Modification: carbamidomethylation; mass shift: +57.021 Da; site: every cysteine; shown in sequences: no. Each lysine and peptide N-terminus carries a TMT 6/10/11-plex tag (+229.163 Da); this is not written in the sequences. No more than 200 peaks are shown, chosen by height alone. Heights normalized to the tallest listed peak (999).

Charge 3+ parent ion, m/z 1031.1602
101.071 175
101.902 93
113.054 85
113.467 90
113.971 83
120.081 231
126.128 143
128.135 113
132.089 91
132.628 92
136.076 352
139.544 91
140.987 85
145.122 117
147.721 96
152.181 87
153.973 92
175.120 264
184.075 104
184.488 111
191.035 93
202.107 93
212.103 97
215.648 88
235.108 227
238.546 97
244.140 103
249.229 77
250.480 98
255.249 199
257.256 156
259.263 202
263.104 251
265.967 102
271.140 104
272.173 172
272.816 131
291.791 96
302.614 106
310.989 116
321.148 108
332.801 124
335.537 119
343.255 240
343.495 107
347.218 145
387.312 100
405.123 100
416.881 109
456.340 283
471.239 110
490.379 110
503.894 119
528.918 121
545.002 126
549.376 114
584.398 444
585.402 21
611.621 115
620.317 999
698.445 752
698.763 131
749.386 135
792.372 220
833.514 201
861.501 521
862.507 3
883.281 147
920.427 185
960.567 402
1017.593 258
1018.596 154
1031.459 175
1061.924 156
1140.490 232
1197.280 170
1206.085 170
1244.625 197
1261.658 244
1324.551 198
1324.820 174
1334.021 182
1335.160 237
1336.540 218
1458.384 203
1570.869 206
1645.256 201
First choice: LLQNYVGEDFEDVQYEQGDGPGFSR
Match confidence: highly likely
Modifications: only the fixed ones; Molecular formula: C134[13C]4H200N33[15N]O47; Monoisotopic mass: 3090.4410 Da
Identified fragments:
101.071  imm(Q)
120.081  imm(F)
126.128  reporter
128.135  reporter
136.076  imm(Y)
175.120  y(1)
212.103  int GPG
244.140  y(2)-H2O
343.255  b(1)
456.340  b(2)
584.398  b(3)
585.402  b(3) iso1
620.317  y(6)
698.445  b(4)
792.372  y(8)
833.514  a(5)
861.501  b(5)
862.507  b(5) iso1
920.427  y(9)
960.567  b(6)
1017.593  b(7)
1018.596  b(7) iso1
1244.625  b(9)-NH3
1261.658  b(9)

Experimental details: Derived from Mytilus galloprovincialis. Sample conditions: material: oocytes; multiplexed conditions: seawater control, DMSO 1.5 M, ethylene glycol 1.5 M, each cryoprotectant with flash freezing or monitored slow freezing; fraction: 3. The enzyme used for digestion was trypsin. Measurements were performed with LTQ Orbitrap Elite as the instrument.